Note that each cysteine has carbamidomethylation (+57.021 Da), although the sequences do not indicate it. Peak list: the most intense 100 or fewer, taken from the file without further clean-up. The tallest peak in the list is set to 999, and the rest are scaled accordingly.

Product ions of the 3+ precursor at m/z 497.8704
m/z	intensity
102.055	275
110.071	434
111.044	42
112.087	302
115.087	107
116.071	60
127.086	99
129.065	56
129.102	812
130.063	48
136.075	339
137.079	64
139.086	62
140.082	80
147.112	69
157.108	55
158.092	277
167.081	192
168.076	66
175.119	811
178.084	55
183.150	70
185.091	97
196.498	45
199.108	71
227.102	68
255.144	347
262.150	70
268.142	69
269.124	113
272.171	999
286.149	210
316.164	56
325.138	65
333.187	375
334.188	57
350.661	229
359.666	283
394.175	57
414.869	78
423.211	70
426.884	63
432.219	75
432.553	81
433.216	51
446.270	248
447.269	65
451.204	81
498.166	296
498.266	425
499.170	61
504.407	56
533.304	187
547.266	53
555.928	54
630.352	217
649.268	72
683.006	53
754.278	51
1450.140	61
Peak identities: 175.119 y1, 262.150 y2, 333.187 y3, 446.270 y4, 533.304 y5, 630.352 y6, 157.108 y1-18, 316.164 y3-17, 168.076 b2-18, 158.092 a2, 102.055 E immonium, 112.087 R-17 immonium, 334.188 y3 isotope
Match: QGS(ph)GRES(ph)PSLASR, 99%
PTMs: phosphorylation on S3 and phosphorylation on S7
Monoisotopic mass: 1490.5916 Da
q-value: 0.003
From protein: Ataxin-2-like protein (ATXN2L, Q8WWM7)
Protein positions: 333-345
Observed mass: 1490.589 Da

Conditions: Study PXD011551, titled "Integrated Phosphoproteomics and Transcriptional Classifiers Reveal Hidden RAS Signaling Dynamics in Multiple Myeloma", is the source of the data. Source organism: Homo sapiens. Sample conditions: health: multiple myeloma; strain: MM.1S; extract: phosphopeptide enrichment (Fe3+-IMAC). Protein digestion was performed with trypsin. Peptides were fragmented with HCD and the spectra were recorded on Q Exactive Plus.